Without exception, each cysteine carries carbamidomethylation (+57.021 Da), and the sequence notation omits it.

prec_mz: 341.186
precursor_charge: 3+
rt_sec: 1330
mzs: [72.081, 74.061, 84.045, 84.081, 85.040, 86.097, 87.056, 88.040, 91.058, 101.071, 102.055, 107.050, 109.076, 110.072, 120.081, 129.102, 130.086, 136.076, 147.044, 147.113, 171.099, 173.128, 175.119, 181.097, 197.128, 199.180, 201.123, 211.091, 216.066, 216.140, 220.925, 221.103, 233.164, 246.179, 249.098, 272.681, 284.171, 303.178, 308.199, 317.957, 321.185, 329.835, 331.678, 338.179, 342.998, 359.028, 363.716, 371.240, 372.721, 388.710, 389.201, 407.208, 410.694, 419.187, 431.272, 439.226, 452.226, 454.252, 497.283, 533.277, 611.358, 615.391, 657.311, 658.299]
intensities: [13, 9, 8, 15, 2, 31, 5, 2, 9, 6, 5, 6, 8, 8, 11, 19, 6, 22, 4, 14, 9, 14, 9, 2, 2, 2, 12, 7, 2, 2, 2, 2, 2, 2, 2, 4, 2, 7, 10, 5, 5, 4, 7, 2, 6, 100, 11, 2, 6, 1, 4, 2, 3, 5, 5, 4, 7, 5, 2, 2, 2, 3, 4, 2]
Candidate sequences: {"NYEALKQR": 0.99}
Modifications: none; Formula: C44H72N14O14; Calculated mass: 1020.5352 Da; Bonds covered: 7 of 7; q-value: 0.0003; Species: Homo sapiens; Stretches of unproven order: none
Peak identities: Imm-L/I = 86.097 | Imm-Y = 136.076 | Imm-K-NH3 = 84.081 | y6-H2O++ = 363.716 | y5++ = 308.199 | y1 = 175.119 | Imm-E-H2O = 84.045 | y2 = 303.178 | y6++ = 372.721 | Imm-Q = 101.071 | a1 = 87.056 | y3 = 431.272 | y7++ = 454.252 | Imm-E = 102.055 | y4++ = 272.681 | y5 = 615.391 | y3++ = 216.140

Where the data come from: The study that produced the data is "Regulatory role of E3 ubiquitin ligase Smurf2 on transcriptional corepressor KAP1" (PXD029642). Sampled organism(s): Homo sapiens. The digest was prepared with trypsin. Fragment spectra were generated by HCD and measured on Q Exactive.